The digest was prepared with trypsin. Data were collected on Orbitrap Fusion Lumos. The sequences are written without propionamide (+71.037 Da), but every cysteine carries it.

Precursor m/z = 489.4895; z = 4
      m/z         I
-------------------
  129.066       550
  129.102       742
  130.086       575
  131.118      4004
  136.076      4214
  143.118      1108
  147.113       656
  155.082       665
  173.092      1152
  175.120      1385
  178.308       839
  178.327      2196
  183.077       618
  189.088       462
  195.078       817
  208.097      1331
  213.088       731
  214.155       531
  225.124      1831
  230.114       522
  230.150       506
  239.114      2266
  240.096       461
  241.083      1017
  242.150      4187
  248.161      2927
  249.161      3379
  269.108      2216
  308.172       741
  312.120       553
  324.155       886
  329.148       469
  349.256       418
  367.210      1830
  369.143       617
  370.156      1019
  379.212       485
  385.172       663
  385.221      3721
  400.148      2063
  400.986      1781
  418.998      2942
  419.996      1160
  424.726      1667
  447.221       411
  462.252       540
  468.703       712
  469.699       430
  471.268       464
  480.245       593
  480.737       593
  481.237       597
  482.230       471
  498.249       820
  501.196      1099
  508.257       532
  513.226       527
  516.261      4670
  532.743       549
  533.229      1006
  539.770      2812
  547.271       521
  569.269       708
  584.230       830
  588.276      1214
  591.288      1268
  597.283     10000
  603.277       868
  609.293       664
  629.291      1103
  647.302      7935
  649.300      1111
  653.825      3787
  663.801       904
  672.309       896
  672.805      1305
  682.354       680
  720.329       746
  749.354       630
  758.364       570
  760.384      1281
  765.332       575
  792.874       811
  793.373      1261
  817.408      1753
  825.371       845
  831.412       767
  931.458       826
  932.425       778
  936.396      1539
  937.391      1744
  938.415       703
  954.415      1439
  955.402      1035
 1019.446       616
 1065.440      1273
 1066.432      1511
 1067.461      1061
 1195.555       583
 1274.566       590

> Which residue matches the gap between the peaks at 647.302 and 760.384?
Gap: 113.082 | Match: leucine or isoleucine (L/I) | Residue mass: 113.084

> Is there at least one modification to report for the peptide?
No, nothing to report.

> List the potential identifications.
LQEAGIHTCNGLMMHTK - confident

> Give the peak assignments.
147.113: y1
248.161: y2
385.221: y3
516.261: y4
647.302: y5
324.155: y5++
760.384: y6
817.408: y7
931.458: y8
672.309: y11++
792.874: y14++
242.150: b2
1195.555: b11
129.102: y1-H2O
130.086: y1-NH3
230.150: y2-H2O
367.210: y3-H2O
498.249: y4-H2O
629.291: y5-H2O
225.124: b2-NH3
481.237: b5-H2O
482.230: b5-NH3
214.155: a2
308.172: int. GIH
329.148: int. QEA
370.156: int. MHT
379.212: int. AGIH
400.148: int. MMH
501.196: int. MMHT
672.805: y11++ 13C
793.373: y14++ 13C